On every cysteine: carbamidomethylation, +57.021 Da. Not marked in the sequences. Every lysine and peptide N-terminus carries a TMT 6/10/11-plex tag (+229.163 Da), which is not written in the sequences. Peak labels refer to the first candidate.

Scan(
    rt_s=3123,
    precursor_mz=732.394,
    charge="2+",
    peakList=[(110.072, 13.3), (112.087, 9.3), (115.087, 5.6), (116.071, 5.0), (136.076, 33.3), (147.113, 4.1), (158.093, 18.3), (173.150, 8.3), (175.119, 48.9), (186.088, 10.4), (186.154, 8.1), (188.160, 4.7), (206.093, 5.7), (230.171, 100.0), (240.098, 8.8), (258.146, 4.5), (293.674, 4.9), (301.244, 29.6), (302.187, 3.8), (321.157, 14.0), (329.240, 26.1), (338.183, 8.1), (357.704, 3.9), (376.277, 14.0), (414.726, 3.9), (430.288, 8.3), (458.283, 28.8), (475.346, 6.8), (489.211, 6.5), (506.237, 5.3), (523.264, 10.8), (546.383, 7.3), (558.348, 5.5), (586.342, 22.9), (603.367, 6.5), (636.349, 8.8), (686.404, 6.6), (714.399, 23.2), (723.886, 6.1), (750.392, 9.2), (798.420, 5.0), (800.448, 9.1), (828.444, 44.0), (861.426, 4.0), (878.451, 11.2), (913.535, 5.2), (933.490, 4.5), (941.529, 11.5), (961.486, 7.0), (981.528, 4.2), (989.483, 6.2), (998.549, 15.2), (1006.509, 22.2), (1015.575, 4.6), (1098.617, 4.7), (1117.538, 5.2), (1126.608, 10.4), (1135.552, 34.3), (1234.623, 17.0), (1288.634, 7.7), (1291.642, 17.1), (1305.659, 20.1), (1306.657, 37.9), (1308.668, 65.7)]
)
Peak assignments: {"230.171": "cleaved tag", "175.119": "y1", "828.444": "b5", "1135.552": "y9", "136.076": "Y immonium", "301.244": "a1", "458.283": "b2", "329.240": "b1", "714.399": "b4", "586.342": "b3", "1006.509": "y8", "158.093": "y1-NH3", "998.549": "b7", "321.157": "y2-NH3", "941.529": "b6", "878.451": "y7", "523.264": "y4", "1126.608": "b8", "186.088": "GQ internal", "112.087": "R-NH3 immonium", "750.392": "y6", "800.448": "a5", "636.349": "y5", "430.288": "a2", "338.183": "y2", "686.404": "a4", "989.483": "y8-NH3", "723.886": "precursor-NH3 2+", "558.348": "a3", "506.237": "y4-NH3", "913.535": "a6", "1117.538": "y9-H2O", "1098.617": "a8", "981.528": "b7-NH3", "861.426": "y7-NH3"}
Candidates, best first:
* VEQQNLGQYR: 0.99
Chemical formula: C60[13C]4H103N18[15N]O20
Theoretical neutral mass: 1462.7731 Da
Backbone bonds with an ion: 9 of 9
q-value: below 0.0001
Protein match: Terribly reduced optic lobes, isoform BD (trol, A0ACD4DAU3)
Protein positions: 3339-3348
Organism: Drosophila melanogaster
Precursor neutral mass: 1462.773 Da

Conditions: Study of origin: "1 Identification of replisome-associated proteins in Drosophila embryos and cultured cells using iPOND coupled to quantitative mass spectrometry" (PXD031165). Sample from Drosophila melanogaster. Sample details: extract: iPOND streptavidin pull-down of EdU-labelled nascent chromatin; multiplexed conditions: EdU pulse and thymidine chase replicates. enzyme=trypsin. Method used for fragmentation: HCD.